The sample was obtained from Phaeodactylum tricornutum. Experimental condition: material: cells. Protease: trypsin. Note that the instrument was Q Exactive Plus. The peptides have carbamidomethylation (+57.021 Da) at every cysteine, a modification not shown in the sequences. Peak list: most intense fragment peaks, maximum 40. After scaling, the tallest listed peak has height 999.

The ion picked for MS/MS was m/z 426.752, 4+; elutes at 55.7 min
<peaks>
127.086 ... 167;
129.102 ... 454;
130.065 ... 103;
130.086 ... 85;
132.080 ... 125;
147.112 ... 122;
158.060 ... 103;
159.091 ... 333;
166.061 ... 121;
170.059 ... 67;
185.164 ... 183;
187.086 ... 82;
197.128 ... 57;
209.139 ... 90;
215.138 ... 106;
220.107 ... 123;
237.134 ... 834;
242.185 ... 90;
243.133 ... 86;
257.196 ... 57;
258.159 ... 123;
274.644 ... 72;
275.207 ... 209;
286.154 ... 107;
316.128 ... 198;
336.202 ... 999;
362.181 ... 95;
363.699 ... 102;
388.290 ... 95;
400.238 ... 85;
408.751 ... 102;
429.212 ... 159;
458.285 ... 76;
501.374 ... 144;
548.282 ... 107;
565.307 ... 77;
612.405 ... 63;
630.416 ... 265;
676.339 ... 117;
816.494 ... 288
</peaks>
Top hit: VHVPDQLVWELIKK [very high, 99%]
Modified residues: none
Formula: C81H130N20O20
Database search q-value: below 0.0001
Protein's organism: Phaeodactylum tricornutum
Observed mass: 1702.979 Da
Peak labels: 336.202 b3 | 237.134 b2 | 129.102 y1-H2O | 159.091 Imm-W | 816.494 y6 | 630.416 y5 | 275.207 y2 | 316.128 WE internal | 429.212 WEL internal | 501.374 y4 | 258.159 VW-CO internal | 147.112 y1 | 676.339 b6 | 286.154 VW internal | 548.282 b5 | 215.138 EL-CO internal | 408.751 y6(2+) | 388.290 y3 | 209.139 a2 | 242.185 IK internal | 243.133 EL internal | 130.086 y1-NH3 | 400.238 y6-NH3(2+) | 458.285 y7(2+) | 274.644 b5(2+) | 612.405 y5-H2O | 257.196 y2-H2O | 197.128 VP internal